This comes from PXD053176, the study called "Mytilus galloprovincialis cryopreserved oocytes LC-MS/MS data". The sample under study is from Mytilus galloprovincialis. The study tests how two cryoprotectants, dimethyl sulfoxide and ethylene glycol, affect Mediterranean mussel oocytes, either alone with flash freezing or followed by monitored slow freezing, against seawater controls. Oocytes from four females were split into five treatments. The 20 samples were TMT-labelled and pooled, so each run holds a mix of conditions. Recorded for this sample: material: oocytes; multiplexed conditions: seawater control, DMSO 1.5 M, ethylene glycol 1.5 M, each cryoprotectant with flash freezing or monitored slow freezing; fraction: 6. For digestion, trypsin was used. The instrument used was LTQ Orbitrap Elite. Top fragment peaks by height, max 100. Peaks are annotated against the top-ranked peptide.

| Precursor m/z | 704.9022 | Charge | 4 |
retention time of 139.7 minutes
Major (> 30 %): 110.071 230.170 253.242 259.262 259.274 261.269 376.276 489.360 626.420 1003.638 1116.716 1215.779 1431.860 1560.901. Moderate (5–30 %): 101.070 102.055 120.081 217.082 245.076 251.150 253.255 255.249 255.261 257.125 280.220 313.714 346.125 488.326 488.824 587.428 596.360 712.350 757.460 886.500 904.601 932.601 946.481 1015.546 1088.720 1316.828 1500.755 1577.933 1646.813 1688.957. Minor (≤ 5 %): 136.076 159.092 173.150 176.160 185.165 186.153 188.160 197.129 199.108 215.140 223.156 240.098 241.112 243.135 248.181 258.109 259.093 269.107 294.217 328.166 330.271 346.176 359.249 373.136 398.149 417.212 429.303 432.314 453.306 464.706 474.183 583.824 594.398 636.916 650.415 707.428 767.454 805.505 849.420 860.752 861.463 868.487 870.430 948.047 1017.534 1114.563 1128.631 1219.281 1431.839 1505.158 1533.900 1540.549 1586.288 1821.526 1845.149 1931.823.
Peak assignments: 376.276 = y1 +K[TMT6plex]; 489.360 = y2 +L; 626.420 = y3 +H; 313.714 = y3^2; 757.460 = y4 +M; 886.500 = y5 +E; 1015.546 = y6 +E; 1128.631 = y7 +L; 1500.755 = y10 +DEQ; 587.428 = b1 +[TMT6plex]-K[TMT6plex]; 294.217 = b1^2; 932.601 = b4 +PTF; 1003.638 = b5 +A; 1116.716 = b6 +L; 1215.779 = b7 +V; 1316.828 = b8 +T; 1431.860 = b9 +D; 1560.901 = b10 +E; 1688.957 = b11 +Q; 359.249 = y1-NH3; 868.487 = y5-H2O; 650.415 = b8-NH3^2; 707.428 = b9-H2O^2; 904.601 = a4; 1088.720 = a6; 199.108 = PT internal; 215.140 = LE-CO internal; 217.082 = TD internal; 223.156 = HL-CO internal; 240.098 = EQ-H2O internal; 241.112 = MH-CO internal; 243.135 = LE internal; 245.076 = DE internal; 251.150 = HL internal; 258.109 = EQ internal; 259.093 = EE internal; 269.107 = MH internal; 328.166 = PTF-H2O internal; 346.125 = TDE internal; 346.176 = PTF internal; 373.136 = DEQ internal; 398.149 = EMH internal; 417.212 = PTFA internal; 474.183 = TDEQ internal; 101.070 = Q immonium; 102.055 = E immonium; 110.071 = H immonium; 120.081 = F immonium; 230.170 = tag ion
Match: [TMT6plex]-K[TMT6plex]PTFALVTDEQLEEMHLK[TMT6plex], 99%
Calculated mass: 2815.5762 Da; Precursor mass error: +1.2 ppm; Cleavages seen: 15 of 17; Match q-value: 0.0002; Source protein: Small subunit ribosomal protein S22 (MGAL_10B065374, A0A8B6G750); Protein positions: 78-95